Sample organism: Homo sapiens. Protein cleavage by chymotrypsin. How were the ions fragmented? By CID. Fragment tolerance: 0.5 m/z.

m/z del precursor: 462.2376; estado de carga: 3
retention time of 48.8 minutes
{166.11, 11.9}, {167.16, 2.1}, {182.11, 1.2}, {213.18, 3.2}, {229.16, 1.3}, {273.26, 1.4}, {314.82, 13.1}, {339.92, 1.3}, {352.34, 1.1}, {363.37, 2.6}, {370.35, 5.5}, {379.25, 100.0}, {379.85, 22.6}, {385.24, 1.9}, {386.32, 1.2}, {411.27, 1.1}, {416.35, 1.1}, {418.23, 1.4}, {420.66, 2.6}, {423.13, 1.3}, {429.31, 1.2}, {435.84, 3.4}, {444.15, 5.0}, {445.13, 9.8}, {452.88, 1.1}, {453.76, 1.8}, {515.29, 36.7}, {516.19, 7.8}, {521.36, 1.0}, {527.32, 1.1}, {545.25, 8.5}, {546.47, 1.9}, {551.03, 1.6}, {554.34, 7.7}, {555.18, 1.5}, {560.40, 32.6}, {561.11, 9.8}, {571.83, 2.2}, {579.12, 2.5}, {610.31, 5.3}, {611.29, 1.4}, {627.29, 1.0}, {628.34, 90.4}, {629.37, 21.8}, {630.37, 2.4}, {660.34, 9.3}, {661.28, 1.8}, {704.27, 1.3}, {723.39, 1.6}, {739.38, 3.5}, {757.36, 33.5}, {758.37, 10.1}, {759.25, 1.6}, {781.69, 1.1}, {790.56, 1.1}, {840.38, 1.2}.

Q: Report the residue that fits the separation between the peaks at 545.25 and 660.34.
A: Spacing 115.09 -> aspartate (D), residue mass 115.03.

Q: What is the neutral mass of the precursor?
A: 1383.691 Da, the result of (m/z minus 1.00728) times 3.

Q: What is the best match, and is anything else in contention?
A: {"HTIYLPDC[Carbamidomethyl]RPL": 0.90}

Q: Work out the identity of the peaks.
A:
| m/z | ion |
|---|---|
| 314.82 | b5++ |
| 363.37 | b6++ |
| 370.35 | y6-H2O++ |
| 379.25 | y6++ |
| 420.66 | b7++ |
| 435.84 | y7++ |
| 515.29 | b4 |
| 516.19 | b4 isotope |
| 545.25 | y4 |
| 610.31 | b5-H2O |
| 611.29 | b5-H2O isotope |
| 628.34 | b5 |
| 629.37 | b5 isotope |
| 660.34 | y5 |
| 661.28 | y5 isotope |
| 739.38 | y6-H2O |
| 757.36 | y6 |
| 758.37 | y6 isotope |

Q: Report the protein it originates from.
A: Ficolin-1 (FCN1, O00602), residues 132 to 142 (other genes whose proteins hold it: 1).

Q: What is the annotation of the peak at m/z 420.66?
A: The m/z 420.66 peak is b7++, meaning the first 7 residues (HTIYLPD), charge 2+.